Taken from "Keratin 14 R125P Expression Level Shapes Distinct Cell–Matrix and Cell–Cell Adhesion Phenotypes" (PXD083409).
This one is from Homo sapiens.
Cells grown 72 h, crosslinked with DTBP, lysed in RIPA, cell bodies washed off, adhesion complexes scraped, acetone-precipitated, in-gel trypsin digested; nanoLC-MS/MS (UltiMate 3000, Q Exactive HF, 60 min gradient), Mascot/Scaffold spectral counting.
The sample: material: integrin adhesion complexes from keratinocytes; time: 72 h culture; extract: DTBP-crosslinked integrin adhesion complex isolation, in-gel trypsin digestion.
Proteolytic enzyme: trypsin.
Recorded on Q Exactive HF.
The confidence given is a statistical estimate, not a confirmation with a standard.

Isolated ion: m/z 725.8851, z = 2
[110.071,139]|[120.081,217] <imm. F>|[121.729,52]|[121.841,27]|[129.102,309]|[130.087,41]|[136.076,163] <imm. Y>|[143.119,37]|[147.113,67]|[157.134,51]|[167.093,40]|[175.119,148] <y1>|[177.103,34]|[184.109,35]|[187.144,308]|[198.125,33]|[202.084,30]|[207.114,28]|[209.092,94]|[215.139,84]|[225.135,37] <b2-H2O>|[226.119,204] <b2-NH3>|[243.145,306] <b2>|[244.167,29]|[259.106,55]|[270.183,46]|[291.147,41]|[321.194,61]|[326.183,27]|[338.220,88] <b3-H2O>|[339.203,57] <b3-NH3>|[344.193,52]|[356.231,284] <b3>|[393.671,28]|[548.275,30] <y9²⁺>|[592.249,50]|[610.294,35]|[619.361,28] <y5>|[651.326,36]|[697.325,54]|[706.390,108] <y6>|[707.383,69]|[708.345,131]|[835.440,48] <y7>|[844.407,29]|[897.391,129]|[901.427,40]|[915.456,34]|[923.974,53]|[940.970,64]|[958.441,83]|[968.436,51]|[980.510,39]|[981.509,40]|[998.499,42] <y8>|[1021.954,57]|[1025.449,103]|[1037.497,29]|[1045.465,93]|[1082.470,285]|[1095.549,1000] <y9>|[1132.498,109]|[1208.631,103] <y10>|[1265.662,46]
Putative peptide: NKIPYESPIFSR
Estimated confidence: very strong, 99%
Modified residues: none | Chemical formula: C67H103N17O19 | Calculated monoisotopic mass: 1449.7616 Da | Error: -4.1 ppm | Bond coverage: 7 of 11 | Measured neutral mass: 1449.756 Da | Residues the ladder does not order: N1-K2, P8-S11